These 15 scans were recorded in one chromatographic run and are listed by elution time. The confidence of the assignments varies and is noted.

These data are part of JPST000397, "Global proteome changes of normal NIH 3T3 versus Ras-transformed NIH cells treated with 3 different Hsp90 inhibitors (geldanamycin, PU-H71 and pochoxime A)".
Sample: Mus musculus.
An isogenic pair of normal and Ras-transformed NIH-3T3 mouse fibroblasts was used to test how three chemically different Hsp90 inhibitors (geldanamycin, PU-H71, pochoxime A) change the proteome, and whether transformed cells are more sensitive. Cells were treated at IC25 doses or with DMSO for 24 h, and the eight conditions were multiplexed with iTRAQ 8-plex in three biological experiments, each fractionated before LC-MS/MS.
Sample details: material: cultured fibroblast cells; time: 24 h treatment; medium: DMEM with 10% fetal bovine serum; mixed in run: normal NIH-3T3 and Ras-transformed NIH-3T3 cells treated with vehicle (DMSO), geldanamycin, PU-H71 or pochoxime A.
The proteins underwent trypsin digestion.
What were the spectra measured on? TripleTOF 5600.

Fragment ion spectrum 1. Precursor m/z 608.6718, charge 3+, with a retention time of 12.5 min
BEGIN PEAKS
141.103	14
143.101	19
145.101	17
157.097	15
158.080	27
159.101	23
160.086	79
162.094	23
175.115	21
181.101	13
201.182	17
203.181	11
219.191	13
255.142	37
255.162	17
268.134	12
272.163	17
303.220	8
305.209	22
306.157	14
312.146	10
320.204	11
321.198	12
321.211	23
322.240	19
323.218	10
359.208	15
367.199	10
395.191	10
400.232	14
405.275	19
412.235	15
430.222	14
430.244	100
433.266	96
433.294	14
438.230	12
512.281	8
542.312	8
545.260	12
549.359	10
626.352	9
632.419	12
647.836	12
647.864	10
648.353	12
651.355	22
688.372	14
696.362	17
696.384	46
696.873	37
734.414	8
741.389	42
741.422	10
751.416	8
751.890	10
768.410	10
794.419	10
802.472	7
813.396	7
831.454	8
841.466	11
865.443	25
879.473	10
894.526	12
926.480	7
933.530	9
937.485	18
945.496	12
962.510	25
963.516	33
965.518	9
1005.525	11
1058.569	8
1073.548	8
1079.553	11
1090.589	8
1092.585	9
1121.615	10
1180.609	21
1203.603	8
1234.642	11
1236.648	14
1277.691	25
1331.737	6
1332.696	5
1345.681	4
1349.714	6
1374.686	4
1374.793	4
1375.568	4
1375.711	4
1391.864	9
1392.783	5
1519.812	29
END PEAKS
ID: [iTRAQ8plex]-QPPTAAGRPVDASPR
Probability correct: 90%
Mods: an iTRAQ 8-plex tag on the N-terminus
Molecular formula: C71[13C]7H130N25[15N]O24
Error: -1.1 ppm
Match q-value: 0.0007
Ions assigned: y1 175.115; y2-NH3 255.142; whole tag 305.209; y3 359.208; a1 405.275; y4-H2O 412.235; y4 430.244; b1 433.266; PPTAA internal 438.230; b8++ 542.312; y5 545.260; y13++ 647.836; y14++ 696.362; y7 741.389; b13-NH3++ 768.410; y8-H2O 879.473; y9-NH3 937.485; y11-NH3 1079.553; y12-NH3 1180.609; y14-NH3 1374.686

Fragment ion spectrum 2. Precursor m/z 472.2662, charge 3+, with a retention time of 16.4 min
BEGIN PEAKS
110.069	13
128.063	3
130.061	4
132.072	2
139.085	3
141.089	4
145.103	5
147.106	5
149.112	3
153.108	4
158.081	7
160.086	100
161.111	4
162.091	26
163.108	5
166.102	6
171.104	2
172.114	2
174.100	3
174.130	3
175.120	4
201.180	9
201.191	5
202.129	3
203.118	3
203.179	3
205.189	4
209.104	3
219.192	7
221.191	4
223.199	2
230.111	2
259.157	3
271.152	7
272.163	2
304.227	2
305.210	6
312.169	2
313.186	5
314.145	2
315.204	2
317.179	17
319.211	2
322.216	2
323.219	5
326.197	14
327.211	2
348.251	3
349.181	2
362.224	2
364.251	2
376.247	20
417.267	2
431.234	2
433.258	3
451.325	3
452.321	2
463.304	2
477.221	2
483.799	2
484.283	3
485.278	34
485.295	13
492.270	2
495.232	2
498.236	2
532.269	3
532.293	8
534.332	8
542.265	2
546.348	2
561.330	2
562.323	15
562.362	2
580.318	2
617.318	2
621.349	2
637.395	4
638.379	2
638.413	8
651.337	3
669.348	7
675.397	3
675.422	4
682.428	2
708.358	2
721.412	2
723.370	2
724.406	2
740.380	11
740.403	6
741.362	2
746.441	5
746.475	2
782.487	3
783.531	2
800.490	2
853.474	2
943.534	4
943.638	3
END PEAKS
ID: [iTRAQ8plex]-AWIAHTQQR
Probability correct: 99%
Mods: an iTRAQ 8-plex tag on the N-terminus
Molecular formula: C56[13C]7H99N20[15N]O16
Error: -1.1 ppm
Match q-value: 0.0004
Ions assigned: immonium H 110.069; y1 175.120; a1 348.251; b1 376.247; y3 431.234; b5-H2O++ 433.258; y4 532.293; a2 534.332; b2 562.323; y5-H2O 651.337; y5 669.348; b3 675.422; y6 740.380; b4 746.441; y7 853.474

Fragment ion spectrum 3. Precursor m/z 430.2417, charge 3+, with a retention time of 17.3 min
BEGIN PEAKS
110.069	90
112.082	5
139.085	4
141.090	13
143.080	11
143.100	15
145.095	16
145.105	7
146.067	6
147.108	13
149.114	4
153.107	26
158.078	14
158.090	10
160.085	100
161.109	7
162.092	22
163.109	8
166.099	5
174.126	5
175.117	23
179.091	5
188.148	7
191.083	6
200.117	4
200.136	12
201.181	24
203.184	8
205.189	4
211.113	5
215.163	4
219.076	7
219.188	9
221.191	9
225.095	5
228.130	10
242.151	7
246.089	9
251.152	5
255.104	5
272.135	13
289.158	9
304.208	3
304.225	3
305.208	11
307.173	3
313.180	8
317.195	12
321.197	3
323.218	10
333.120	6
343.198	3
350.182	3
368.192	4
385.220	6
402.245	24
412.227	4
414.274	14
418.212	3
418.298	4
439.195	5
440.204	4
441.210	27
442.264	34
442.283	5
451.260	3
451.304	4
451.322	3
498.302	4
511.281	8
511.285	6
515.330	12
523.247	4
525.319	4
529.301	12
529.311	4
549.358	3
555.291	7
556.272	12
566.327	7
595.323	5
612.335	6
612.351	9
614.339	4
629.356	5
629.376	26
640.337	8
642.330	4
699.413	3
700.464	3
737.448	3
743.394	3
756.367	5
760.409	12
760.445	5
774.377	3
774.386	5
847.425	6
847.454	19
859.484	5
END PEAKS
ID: [iTRAQ8plex]-HSMNILNR
Probability correct: 99%
Mods: an iTRAQ 8-plex tag on the N-terminus
Molecular formula: C47[13C]7H93N18[15N]O15S
Error: +0.6 ppm
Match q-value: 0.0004
Ions assigned: immonium H 110.069; y1-NH3 158.090; y1 175.117; y2-NH3 272.135; y2 289.158; SMN internal 333.120; y3-NH3 385.220; y3 402.245; a1 414.274; b1 442.264; y4-NH3 498.302; b2-H2O 511.285; y4 515.330; b2 529.301; y5-NH3 612.351; y5 629.376; b3-H2O 642.330; y6-NH3 743.394; b4-H2O 756.367; y6 760.409; b4 774.386; y7 847.454

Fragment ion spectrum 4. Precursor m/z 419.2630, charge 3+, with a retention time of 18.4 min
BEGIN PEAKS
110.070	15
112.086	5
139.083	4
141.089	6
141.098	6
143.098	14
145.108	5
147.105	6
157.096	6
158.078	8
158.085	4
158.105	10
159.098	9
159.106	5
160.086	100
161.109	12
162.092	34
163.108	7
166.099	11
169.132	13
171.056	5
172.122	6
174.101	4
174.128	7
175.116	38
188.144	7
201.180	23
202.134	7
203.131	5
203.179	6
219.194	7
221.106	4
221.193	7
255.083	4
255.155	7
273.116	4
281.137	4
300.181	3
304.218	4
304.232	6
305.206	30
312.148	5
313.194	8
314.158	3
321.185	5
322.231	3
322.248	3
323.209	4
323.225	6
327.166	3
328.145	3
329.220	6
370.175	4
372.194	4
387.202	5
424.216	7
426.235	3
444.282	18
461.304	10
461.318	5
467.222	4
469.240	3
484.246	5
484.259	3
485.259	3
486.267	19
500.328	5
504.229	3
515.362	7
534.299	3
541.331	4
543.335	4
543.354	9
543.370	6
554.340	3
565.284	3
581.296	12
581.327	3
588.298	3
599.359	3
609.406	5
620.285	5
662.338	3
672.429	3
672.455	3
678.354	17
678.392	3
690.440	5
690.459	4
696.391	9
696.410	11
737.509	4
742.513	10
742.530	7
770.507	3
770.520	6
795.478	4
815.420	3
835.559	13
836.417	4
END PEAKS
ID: [iTRAQ8plex]-RVPIPVDR
Probability correct: 98%
Mods: an iTRAQ 8-plex tag on the N-terminus
Molecular formula: C49[13C]7H98N17[15N]O14
Error: -3.4 ppm
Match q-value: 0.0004
Ions assigned: y1 175.116; y2-NH3 273.116; y5++ 300.181; b3++ 329.220; y3-NH3 372.194; b1 461.318; y4-NH3 469.240; y4 486.267; b7++ 541.331; b2-NH3 543.354; y5 599.359; y6-H2O 678.392; y6 696.410; a4 742.530; b4 770.520; y7 795.478

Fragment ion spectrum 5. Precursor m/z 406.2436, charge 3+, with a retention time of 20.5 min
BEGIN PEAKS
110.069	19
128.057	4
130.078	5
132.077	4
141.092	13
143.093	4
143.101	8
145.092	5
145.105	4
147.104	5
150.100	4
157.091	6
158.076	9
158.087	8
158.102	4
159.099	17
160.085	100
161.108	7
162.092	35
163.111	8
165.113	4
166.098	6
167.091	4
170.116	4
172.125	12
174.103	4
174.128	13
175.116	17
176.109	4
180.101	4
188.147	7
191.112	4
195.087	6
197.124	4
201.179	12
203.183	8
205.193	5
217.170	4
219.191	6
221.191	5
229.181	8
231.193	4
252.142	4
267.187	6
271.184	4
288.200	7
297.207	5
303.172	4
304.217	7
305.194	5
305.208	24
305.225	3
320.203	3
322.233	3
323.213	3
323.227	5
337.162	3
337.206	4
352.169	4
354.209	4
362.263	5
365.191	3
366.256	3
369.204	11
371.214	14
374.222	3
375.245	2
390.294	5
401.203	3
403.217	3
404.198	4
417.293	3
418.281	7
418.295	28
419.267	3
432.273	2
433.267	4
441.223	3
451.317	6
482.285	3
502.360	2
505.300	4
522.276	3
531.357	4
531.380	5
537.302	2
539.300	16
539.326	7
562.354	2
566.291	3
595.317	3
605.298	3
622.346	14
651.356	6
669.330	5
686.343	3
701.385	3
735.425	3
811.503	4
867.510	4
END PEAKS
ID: [iTRAQ8plex]-LIM[Oxidation]GIGHR
Probability correct: 99%
Mods: an iTRAQ 8-plex tag on the N-terminus and oxidation on M3
Molecular formula: C46[13C]7H93N16[15N]O13S
Error: +2.1 ppm
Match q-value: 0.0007
Ions assigned: immonium H 110.069; y1 175.116; y3-NH3 352.169; y3 369.204; b1 418.295; y4 482.285; y5-NH3 522.276; b2 531.380; y5 539.300; y6 686.343; b4 735.425

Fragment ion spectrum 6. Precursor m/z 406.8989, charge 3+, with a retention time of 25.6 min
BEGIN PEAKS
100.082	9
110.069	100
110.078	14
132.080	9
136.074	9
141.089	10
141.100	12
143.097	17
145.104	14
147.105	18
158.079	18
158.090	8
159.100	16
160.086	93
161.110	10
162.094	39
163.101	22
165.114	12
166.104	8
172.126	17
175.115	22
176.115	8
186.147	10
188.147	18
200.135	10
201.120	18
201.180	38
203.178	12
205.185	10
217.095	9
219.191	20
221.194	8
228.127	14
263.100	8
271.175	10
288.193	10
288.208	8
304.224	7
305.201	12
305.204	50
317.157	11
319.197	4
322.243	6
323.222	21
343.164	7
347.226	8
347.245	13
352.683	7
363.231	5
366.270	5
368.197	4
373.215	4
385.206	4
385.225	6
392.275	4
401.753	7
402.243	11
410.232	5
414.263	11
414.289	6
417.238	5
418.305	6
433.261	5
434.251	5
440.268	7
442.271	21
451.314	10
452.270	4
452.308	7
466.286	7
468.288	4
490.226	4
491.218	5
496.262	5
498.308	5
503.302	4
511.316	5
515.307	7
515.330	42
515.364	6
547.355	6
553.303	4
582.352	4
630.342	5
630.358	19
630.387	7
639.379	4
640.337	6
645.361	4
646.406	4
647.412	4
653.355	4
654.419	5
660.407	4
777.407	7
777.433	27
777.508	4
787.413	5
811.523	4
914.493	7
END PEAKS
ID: [iTRAQ8plex]-HFDLNLR
Probability correct: 98%
Mods: an iTRAQ 8-plex tag on the N-terminus
Molecular formula: C48[13C]7H87N16[15N]O14
Error: -6.1 ppm
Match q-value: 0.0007
Ions assigned: immonium H 110.069; y1-NH3 158.090; y2-NH3 271.175; y2 288.208; DLN internal 343.164; b3++ 352.683; y3-NH3 385.225; y3 402.243; b1 442.271; y4-NH3 498.308; y4 515.330; y5 630.358; y6 777.433

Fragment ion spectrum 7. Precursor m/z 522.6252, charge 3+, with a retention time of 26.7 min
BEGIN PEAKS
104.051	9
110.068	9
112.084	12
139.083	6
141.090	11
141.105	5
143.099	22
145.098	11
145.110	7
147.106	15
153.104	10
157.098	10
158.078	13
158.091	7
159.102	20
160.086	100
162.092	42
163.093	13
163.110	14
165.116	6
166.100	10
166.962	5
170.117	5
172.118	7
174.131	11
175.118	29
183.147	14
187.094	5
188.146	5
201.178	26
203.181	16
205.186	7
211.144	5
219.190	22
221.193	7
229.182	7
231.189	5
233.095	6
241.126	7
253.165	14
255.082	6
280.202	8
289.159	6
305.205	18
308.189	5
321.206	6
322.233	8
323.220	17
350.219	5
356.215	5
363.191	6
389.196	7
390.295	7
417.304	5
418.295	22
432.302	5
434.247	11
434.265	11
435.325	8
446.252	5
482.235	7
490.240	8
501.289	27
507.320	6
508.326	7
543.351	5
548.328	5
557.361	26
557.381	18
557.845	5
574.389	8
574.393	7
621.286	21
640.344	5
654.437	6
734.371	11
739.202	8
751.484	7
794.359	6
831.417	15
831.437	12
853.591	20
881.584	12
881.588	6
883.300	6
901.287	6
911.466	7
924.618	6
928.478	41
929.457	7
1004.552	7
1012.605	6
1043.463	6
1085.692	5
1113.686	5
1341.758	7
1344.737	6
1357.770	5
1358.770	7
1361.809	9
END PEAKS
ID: [iTRAQ8plex]-LRPPIMTM[Oxidation]MR
Probability correct: 35%
Competing matches: [iTRAQ8plex]-LRPPIM[Oxidation]TMMR, 30%; [iTRAQ8plex]-LRPPIMTMM[Oxidation]R, 25%
Same sequence; the site is what is uncertain.
Ions assigned (first sequence): immonium M 104.051; y1-NH3 158.091; y1 175.118; y3-CH4SO 389.196; a1 390.295; b1 418.295; y4-CH4SO 490.240; precursor-CH4SO+++ 501.289; b7-H2O++ 548.328; b2-NH3 557.381; b2 574.393; b3-NH3 654.437; b4-NH3 751.484; y7-CH4SO 831.417; a5 853.591; b5 881.588; b6 1012.605; b7 1113.686

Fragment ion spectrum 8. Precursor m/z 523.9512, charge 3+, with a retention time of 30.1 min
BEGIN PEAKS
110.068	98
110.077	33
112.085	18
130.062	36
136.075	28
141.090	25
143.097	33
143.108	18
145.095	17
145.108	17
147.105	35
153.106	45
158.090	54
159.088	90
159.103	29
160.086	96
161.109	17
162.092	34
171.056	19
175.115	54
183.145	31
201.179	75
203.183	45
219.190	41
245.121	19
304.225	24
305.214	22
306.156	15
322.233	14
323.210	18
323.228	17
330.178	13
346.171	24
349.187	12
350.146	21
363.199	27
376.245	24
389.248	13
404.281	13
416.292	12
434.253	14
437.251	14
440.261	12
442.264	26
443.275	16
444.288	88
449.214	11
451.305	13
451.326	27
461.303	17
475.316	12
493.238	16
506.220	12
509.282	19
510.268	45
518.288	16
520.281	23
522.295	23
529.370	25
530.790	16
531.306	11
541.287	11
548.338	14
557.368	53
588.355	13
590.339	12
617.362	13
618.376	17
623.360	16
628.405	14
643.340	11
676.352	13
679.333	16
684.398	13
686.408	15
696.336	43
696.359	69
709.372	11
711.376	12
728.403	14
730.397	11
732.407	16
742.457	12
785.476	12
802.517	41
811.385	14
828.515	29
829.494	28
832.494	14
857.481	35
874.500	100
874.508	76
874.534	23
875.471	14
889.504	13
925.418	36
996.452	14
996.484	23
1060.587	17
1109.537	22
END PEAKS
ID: [iTRAQ8plex]-RLAGGDWFTSR
Probability correct: 99%
Mods: an iTRAQ 8-plex tag on the N-terminus
Molecular formula: C63[13C]7H108N21[15N]O19
Error: -3.1 ppm
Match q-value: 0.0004
Ions assigned: y1-NH3 158.090; y2-NH3 245.121; whole tag 305.214; y3-NH3 346.171; y3 363.199; y4-NH3 493.238; y4 510.268; b7++ 530.790; b2-NH3 557.368; b3-NH3 628.405; b5-NH3 742.457; y6 811.385; b6-NH3 857.481; b6 874.508; y8 925.418; y9 996.452; b7 1060.587; y10 1109.537

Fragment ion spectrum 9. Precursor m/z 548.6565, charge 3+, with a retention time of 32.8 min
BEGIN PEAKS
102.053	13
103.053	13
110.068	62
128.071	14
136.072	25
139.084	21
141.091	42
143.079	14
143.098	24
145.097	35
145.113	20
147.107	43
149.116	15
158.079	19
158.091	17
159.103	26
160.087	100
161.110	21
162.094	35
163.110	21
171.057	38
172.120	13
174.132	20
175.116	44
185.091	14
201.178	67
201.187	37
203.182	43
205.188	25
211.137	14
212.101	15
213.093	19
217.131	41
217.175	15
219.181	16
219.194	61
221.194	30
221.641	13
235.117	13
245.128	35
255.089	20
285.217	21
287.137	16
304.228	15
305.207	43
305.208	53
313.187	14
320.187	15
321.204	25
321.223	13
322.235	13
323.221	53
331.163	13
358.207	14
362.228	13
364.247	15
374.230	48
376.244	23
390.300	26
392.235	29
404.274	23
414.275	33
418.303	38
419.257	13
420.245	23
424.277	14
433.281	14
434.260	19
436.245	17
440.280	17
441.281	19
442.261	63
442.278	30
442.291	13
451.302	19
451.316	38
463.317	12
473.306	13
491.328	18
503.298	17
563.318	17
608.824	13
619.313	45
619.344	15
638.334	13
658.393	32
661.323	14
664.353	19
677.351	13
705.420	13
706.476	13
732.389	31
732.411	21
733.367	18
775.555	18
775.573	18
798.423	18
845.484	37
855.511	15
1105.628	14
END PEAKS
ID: [iTRAQ8plex]-HPFLLLGTTANR
Probability correct: 90%
Mods: an iTRAQ 8-plex tag on the N-terminus
Molecular formula: C68[13C]7H122N21[15N]O19
Error: +0.9 ppm
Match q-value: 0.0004
Ions assigned: y1-NH3 158.091; y1 175.116; b1++ 221.641; a1 414.275; b1 442.278; y6 619.313; a3 658.393; y7 732.411; y8 845.484; y10 1105.628

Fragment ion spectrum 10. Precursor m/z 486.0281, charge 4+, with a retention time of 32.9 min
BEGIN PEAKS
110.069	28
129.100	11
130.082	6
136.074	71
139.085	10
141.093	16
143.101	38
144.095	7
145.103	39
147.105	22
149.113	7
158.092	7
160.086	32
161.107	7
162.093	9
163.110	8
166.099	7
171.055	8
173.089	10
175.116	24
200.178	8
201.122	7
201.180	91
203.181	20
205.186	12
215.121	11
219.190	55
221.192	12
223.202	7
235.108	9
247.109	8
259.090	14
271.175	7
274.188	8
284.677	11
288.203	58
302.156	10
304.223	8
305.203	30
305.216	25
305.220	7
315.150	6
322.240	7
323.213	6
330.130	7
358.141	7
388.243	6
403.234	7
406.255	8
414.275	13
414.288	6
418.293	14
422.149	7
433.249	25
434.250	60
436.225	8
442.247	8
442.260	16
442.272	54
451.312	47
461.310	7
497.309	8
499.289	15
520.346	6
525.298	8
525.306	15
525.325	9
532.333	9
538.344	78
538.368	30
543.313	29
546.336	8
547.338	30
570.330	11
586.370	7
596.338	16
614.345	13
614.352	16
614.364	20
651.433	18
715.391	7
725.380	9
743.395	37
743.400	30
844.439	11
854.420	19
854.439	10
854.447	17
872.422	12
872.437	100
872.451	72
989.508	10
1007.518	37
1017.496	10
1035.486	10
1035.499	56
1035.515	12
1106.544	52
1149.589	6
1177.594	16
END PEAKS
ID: [iTRAQ8plex]-HTAEEYAALLSK[iTRAQ8plex]
Probability correct: 99%
Mods: an iTRAQ 8-plex tag on the N-terminus and an iTRAQ 8-plex tag on K12
Molecular formula: C73[13C]14H141N21[15N]2O26
Error: +0.2 ppm
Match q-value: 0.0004
Ions assigned: immonium H 110.069; immonium Y 136.074; AEE internal 330.130; a1 414.275; b1 442.272; y1 451.312; y2-H2O 520.346; b2-H2O 525.306; y2 538.344; b2 543.313; a3 586.370; b3-H2O 596.338; b3 614.352; y3 651.433; b4-H2O 725.380; b4 743.400; a5 844.439; b5-H2O 854.439; b5 872.437; b6-H2O 1017.496; b6 1035.499; b7 1106.544; b8 1177.594

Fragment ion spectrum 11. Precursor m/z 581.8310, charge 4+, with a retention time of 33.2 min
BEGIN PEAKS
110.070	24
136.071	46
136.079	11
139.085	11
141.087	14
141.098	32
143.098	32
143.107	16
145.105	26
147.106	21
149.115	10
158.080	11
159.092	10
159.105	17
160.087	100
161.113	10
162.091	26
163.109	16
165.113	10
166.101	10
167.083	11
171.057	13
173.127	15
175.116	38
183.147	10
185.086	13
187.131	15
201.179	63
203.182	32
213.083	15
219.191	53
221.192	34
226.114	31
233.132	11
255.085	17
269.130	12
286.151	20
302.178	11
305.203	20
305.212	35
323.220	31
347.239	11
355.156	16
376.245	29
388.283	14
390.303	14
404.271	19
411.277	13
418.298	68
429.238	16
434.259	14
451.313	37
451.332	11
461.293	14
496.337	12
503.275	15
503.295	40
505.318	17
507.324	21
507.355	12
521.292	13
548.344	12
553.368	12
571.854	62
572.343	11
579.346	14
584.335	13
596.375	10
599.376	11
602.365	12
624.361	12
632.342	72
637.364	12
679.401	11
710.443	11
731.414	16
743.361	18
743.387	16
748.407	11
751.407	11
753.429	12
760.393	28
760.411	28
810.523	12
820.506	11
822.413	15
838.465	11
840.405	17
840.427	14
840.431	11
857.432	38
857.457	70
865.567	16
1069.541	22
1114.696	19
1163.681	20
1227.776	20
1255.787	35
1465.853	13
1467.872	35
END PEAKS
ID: [iTRAQ8plex]-LYK[iTRAQ8plex]ELPDPQESIQR
Probability correct: 99%
Mods: an iTRAQ 8-plex tag on the N-terminus and an iTRAQ 8-plex tag on K3
Molecular formula: C90[13C]14H170N26[15N]2O31
Error: -2.1 ppm
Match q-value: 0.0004
Ions assigned: y1 175.116; y2-NH3 286.151; whole tag 305.212; a1 390.303; b1 418.298; y4 503.295; b3++ 507.324; a2 553.368; b4++ 571.854; y5 632.342; y6-NH3 743.361; y6 760.393; b9-NH3++ 838.465; y7-NH3 840.427; y7 857.457; y9 1069.541; b5 1255.787; b7 1467.872

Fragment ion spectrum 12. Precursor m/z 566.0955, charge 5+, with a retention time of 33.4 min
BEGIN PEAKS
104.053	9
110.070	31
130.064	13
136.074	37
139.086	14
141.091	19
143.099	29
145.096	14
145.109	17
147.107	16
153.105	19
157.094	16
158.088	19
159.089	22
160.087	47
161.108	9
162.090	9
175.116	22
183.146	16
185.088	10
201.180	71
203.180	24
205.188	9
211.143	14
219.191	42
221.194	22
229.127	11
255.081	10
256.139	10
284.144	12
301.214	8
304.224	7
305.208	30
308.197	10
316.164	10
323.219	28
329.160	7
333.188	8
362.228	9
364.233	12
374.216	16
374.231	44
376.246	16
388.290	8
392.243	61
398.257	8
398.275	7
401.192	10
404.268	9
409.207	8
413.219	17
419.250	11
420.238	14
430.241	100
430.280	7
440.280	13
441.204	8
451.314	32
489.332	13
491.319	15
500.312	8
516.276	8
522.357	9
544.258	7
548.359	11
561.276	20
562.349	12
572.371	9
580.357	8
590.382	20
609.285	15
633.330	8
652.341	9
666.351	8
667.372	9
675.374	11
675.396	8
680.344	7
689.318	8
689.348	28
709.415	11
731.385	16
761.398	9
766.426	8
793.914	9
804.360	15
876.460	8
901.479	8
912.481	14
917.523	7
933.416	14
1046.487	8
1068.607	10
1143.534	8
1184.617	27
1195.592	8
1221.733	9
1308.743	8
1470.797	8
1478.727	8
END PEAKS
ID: [iTRAQ8plex]-SPWSNK[iTRAQ8plex]YDPPLEDGAMPSAR
Probability correct: 90%
Mods: an iTRAQ 8-plex tag on the N-terminus and an iTRAQ 8-plex tag on K6
Molecular formula: C111[13C]14H192N32[15N]2O38S
Error: +5.1 ppm
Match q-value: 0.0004
Ions assigned: immonium M 104.053; immonium Y 136.074; immonium W 159.089; y1 175.116; y2-NH3 229.127; PPL internal 308.197; y3-NH3 316.164; y3 333.188; b1 392.243; y4-NH3 413.219; y4 430.241; y5-NH3 544.258; y5 561.276; PPLEDG internal 609.285; b3 675.374; y7 689.348; b8++ 793.914; y8 804.360; b5 876.460; y9 933.416; y10 1046.487; y11 1143.534; b6 1308.743

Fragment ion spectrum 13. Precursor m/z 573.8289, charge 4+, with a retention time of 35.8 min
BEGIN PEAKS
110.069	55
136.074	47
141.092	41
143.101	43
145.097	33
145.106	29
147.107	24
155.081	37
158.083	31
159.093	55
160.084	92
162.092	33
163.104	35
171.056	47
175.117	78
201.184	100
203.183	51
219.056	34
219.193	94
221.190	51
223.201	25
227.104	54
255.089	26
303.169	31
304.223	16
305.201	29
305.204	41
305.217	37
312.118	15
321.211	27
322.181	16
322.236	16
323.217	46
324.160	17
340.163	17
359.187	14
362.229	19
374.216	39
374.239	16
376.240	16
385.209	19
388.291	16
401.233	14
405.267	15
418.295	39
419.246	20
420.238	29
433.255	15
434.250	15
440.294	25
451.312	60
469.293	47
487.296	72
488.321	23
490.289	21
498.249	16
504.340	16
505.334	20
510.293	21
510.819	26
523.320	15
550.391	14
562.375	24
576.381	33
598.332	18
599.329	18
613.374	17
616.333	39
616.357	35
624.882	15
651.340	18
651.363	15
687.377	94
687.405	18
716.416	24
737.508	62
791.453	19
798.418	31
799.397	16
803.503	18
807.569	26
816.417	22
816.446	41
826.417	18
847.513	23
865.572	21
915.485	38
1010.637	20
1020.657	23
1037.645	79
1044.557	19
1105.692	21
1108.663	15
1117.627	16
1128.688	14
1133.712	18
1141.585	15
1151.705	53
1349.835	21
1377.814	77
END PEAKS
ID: [iTRAQ8plex]-K[iTRAQ8plex]AETLPEVEAELAQR
Probability correct: 99%
Mods: an iTRAQ 8-plex tag on the N-terminus and an iTRAQ 8-plex tag on K1
Molecular formula: C86[13C]14H170N26[15N]2O32
Error: -3.5 ppm
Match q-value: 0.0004
Ions assigned: y1 175.117; y3 374.216; AELA internal 385.209; b3++ 469.293; y4 487.296; b4-H2O++ 510.819; y5-H2O 598.332; y5 616.333; b6++ 624.882; y6 687.377; b1 737.508; y7-H2O 798.418; y7-NH3 799.397; y7 816.417; y8 915.485; b5-H2O 1133.712; y10 1141.585; b5 1151.705; b7 1377.814

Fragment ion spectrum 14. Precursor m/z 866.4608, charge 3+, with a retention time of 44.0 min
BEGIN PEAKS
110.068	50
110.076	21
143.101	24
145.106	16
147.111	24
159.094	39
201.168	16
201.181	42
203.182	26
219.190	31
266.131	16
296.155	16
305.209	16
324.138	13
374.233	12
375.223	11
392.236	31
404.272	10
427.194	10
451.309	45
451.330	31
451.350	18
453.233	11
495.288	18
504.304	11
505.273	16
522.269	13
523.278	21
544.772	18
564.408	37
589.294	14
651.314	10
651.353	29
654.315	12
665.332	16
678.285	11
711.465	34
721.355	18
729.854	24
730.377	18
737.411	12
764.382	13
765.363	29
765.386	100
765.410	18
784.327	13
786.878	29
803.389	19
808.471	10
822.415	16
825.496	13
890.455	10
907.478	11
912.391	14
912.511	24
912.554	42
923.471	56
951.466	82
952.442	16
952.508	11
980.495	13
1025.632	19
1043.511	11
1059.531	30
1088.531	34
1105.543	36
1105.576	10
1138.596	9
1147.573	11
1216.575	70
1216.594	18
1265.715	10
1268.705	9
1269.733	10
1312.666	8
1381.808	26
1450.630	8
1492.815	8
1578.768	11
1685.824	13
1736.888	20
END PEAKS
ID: [iTRAQ8plex]-SMQNWHQLENLSNFIK[iTRAQ8plex]
Probability correct: 99%
Mods: an iTRAQ 8-plex tag on the N-terminus and an iTRAQ 8-plex tag on K16
Molecular formula: C102[13C]14H181N31[15N]2O32S
Error: -2.9 ppm
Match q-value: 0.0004
Ions assigned: immonium W 159.094; a2 495.288; y6-H2O++ 504.304; b2-H2O 505.273; b2 523.278; b6++ 544.772; y2 564.408; b3 651.353; b8++ 665.332; y3 711.465; b9-NH3++ 721.355; b9++ 729.854; b4 765.386; b10++ 786.878; y4-NH3 808.471; y5 912.554; a5 923.471; b5 951.466; y6 1025.632; b6 1088.531; b7 1216.575; y8 1268.705; b8-NH3 1312.666; y9 1381.808; y10-NH3 1492.815; b11 1685.824

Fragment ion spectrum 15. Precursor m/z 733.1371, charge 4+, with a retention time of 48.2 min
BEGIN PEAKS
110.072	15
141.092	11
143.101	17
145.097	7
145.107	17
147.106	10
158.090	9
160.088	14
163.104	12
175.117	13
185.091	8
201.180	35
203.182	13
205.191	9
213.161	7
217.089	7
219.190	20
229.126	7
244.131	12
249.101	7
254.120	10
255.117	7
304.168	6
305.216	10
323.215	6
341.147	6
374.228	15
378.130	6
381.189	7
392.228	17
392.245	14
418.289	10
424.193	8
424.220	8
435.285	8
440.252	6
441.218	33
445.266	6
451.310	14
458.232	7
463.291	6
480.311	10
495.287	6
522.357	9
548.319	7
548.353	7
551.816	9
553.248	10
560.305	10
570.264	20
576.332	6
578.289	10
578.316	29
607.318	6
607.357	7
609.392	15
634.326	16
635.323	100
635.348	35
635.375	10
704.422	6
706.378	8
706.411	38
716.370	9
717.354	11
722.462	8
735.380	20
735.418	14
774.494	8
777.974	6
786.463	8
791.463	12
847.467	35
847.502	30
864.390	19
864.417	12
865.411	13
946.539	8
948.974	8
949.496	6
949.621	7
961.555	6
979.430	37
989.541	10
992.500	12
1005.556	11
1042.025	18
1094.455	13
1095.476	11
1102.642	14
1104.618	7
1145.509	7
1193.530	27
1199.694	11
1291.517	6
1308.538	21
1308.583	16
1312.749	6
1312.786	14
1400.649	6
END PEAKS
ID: [iTRAQ8plex]-SADGVIVSGVK[iTRAQ8plex]DVDDFFEHER
Probability correct: 99%
Mods: an iTRAQ 8-plex tag on the N-terminus and an iTRAQ 8-plex tag on K11
Molecular formula: C115[13C]14H201N33[15N]2O42
Error: +3.9 ppm
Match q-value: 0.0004
Ions assigned: immonium H 110.072; y1-NH3 158.090; y1 175.117; VSG internal 244.131; DDF internal 378.130; b1 392.245; y3-NH3 424.193; a2 435.285; y3 441.218; b2-H2O 445.266; b2 463.291; b3-H2O 560.305; y4 570.264; b3 578.316; b4 635.323; GVK[iTRAQ8plex]D internal 704.422; b6 847.467; y6 864.390; b7 946.539; y13++ 948.974; y7 979.430; y14++ 992.500; y15++ 1042.025; y8 1094.455; y9 1193.530; y10-NH3 1291.517; y10 1308.538